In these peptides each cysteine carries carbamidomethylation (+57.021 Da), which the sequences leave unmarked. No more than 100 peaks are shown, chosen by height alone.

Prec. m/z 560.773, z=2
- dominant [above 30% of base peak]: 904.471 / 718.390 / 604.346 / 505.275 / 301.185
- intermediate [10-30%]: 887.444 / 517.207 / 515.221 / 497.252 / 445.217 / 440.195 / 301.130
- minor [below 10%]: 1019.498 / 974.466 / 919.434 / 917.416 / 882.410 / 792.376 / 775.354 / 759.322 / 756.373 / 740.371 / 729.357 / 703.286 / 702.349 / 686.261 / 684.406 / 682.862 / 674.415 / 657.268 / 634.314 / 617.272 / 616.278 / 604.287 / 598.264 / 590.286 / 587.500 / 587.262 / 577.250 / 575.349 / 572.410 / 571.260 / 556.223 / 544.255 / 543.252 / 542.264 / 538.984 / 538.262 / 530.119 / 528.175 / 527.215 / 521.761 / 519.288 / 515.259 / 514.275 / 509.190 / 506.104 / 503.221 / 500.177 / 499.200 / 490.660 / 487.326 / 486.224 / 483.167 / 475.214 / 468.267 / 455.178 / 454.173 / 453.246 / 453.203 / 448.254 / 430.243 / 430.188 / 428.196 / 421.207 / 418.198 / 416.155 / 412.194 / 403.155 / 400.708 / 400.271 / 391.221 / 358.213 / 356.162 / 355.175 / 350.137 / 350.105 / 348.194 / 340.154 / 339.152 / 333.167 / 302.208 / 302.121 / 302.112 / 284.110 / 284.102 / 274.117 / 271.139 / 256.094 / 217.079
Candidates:
#1 TDWNVGFPGK - 99%
Monoisotopic mass: 1119.5349 Da; Intensity explained: 52%; Protein match: Uncharacterized J domain-containing protein C63.03 (SPCC63.03, Q9Y7T0); Residues: 81-90; Order taken from the database: G9-K10
Matched peaks: 217.079 b2, 271.139 internal NVG, 274.117 internal DW-CO, 301.130 internal WN, 301.185 y3, 302.112 internal DW, 403.155 b3, 416.155 internal DWN, 430.243 y4-H2O, 448.254 y4, 499.200 b4-H2O, 500.177 b4-NH3, 505.275 y5, 515.221 internal DWNV, 517.207 b4, 598.264 b5-H2O, 604.346 y6, 616.278 b5, 718.390 y7, 887.444 y8-NH3, 904.471 y8, 917.416 b8, 1019.498 y9

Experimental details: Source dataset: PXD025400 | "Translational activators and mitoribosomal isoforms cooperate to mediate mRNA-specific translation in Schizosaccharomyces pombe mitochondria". Sample origin: Schizosaccharomyces pombe 927. The sample: material: mitochondria; extract: anti-cMyc immunoprecipitate. Proteolysis: trypsin. Acquisition was done on timsTOF Pro.